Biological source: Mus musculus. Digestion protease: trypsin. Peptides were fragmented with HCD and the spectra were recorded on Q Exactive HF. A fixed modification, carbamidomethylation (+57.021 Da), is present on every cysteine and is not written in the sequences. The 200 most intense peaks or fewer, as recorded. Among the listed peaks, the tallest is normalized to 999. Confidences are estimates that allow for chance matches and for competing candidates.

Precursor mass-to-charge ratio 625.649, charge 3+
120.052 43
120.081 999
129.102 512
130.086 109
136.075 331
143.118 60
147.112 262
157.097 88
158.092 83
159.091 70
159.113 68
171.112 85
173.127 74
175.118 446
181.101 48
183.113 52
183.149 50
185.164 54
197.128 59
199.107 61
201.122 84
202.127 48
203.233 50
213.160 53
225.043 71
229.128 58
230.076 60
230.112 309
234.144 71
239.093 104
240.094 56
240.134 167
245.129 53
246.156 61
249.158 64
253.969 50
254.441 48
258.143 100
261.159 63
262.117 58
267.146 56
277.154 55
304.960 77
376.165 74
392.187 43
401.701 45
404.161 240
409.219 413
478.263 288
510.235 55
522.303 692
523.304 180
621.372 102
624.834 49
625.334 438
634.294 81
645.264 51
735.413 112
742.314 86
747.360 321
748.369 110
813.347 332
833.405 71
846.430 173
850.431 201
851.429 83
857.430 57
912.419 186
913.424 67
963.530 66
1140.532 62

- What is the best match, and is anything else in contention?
  FNVDHEAVLDNVLYAR
Estimated probability: 99%

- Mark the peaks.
  120.081 = immonium F | 136.075 = immonium Y | 143.118 = int. AV-CO | 158.092 = y1-NH3 | 171.112 = int. AV | 175.118 = y1 | 185.164 = int. VL-CO | 213.160 = int. VL | 229.128 = y2-NH3 | 230.076 = int. DN | 246.156 = y2 | 249.158 = int. LY-CO | 262.117 = b2 | 277.154 = int. LY | 392.187 = y3-NH3 | 409.219 = y3 | 522.303 = y4 | 523.304 = y4 isotope | 621.372 = y5 | 735.413 = y6 | 742.314 = b6 | 813.347 = b7 | 833.405 = y7-NH3 | 850.431 = y7 | 851.429 = y7 isotope | 912.419 = b8 | 913.424 = b8 isotope | 963.530 = y8 | 1140.532 = b10